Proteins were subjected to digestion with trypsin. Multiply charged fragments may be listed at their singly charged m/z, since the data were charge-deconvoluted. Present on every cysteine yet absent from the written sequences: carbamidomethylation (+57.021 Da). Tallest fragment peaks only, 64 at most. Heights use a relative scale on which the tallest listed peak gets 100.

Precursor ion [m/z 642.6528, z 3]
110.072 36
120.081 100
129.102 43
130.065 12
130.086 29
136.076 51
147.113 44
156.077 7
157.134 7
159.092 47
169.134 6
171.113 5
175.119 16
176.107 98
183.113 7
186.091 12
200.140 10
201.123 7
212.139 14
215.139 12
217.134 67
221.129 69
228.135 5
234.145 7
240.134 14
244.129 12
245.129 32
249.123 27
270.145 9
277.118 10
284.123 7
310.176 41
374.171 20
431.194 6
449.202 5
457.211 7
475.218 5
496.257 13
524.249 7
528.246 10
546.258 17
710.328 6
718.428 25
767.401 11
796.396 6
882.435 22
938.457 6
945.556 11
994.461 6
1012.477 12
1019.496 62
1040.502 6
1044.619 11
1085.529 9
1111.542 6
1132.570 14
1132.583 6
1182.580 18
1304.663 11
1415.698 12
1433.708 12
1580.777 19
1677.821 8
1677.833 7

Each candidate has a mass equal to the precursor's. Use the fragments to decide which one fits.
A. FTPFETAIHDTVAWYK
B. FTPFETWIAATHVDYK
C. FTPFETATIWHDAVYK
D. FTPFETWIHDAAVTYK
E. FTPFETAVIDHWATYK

A, FTPFETAIHDTVAWYK.

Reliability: 99%
Peak assignments: 110.072 Imm-H | 120.081 Imm-F | 129.102 y1-18 | 130.086 y1-17 | 136.076 Imm-Y | 147.113 y1 | 159.092 Imm-W | 171.113 int(VA) | 183.113 int(TV-18) | 201.123 int(TV) | 217.134 int(PF-28) | 221.129 a2 | 245.129 int(PF) | 249.123 b2 | 277.118 int(FE) | 310.176 y2 | 374.171 int(PFE) | 449.202 int(FETA) | 475.218 int(TPFE) | 496.257 y3 | 546.258 int(PFETA) | 767.401 y6 | 882.435 y7 | 1019.496 y8 | 1132.583 y9 | 1304.663 y11 | 1415.698 y12-18 | 1433.708 y12 | 1580.777 y13 | 1677.833 y14